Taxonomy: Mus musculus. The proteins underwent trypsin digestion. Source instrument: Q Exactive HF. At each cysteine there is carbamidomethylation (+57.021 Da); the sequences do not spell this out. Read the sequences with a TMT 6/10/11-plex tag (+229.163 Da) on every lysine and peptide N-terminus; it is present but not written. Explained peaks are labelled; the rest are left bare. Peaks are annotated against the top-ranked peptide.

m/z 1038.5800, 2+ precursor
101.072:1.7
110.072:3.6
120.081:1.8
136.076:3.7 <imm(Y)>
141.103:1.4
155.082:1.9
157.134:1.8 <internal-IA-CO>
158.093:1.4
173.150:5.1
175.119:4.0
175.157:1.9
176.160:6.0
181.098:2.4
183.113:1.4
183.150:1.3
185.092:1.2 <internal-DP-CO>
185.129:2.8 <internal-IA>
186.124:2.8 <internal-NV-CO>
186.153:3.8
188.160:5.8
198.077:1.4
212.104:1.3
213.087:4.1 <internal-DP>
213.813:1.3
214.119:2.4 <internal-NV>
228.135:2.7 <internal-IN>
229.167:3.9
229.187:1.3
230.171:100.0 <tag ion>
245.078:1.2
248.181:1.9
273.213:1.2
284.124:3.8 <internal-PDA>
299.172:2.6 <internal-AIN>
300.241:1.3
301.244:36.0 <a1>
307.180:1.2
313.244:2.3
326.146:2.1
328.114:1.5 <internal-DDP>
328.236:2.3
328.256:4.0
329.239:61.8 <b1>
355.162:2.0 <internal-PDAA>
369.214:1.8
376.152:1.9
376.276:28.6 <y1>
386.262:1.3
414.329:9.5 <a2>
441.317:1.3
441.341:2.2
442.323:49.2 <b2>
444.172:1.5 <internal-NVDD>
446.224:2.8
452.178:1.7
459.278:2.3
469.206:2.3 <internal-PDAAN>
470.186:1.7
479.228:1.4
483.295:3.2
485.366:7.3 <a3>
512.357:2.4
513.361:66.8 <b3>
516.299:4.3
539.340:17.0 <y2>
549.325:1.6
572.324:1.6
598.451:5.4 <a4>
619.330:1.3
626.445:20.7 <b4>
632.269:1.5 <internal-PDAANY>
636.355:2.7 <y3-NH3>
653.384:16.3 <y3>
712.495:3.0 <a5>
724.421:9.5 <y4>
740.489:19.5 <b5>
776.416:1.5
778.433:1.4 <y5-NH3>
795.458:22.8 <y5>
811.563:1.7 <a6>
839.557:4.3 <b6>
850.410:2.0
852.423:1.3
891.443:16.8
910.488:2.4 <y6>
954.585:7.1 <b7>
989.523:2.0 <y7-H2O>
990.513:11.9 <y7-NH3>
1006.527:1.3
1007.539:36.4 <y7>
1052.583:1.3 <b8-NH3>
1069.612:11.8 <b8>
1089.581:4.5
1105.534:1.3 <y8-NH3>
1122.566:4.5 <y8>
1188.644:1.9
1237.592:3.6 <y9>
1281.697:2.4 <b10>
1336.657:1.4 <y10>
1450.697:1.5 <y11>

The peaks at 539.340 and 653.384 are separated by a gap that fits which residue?
Difference 114.044, in line with asparagine (N) (residue mass 114.043).

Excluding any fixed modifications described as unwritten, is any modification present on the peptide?
No modification to report.

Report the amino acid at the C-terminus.
K, that is, lysine.

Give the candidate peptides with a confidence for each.
VIAINVDDPDAANYK 0.99

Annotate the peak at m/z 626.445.
The peak at m/z 626.445 comes from b4, that is, the first 4 residues (VIAI), charge 1+.

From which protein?
Inorganic pyrophosphatase (Ppa1, Q9D819), residues 156 to 170.

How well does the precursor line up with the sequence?
Calculated m/z: 1038.5725; error: +7.2 ppm.

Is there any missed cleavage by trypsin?
Zero.